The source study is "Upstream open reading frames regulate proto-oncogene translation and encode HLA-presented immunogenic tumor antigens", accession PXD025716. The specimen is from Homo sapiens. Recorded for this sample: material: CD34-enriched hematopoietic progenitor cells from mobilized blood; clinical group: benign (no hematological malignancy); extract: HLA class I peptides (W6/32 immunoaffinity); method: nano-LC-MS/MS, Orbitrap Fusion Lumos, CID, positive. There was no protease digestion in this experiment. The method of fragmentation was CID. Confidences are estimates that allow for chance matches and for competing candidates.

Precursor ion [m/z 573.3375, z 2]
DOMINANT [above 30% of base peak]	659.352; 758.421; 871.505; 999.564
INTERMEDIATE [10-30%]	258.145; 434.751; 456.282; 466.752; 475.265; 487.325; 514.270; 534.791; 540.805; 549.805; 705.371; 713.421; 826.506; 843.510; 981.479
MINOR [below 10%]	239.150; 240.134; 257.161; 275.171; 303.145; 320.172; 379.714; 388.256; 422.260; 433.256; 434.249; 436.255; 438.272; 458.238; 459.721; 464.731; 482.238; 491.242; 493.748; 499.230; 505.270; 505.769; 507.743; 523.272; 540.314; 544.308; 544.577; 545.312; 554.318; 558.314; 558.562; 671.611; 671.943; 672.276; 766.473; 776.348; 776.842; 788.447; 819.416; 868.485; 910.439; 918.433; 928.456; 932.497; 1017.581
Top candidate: YRLPEVIQK
P(correct): 0.99
Chemical formula: C53H88N14O14 | Share of listed intensity explained: 52% | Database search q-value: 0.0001 | Protein: REST corepressor 1 (RCOR1, Q9UKL0) | Precursor neutral mass: 1144.660 Da | Order not shown by the fragments: Y1-R2, P4-E5
Peak labels:
ion	m/z
b7	871.51
b6	758.42
b8	999.56
b5	659.35
y4	487.33
y2-NH3	258.15
a7	843.51
y7	826.51
y6	713.42
y3	388.26
b2	320.17
y2-H2O	257.16
b2-NH3	303.15
y2	275.17
b7 2+	436.26
b6 2+	379.71
b3	433.26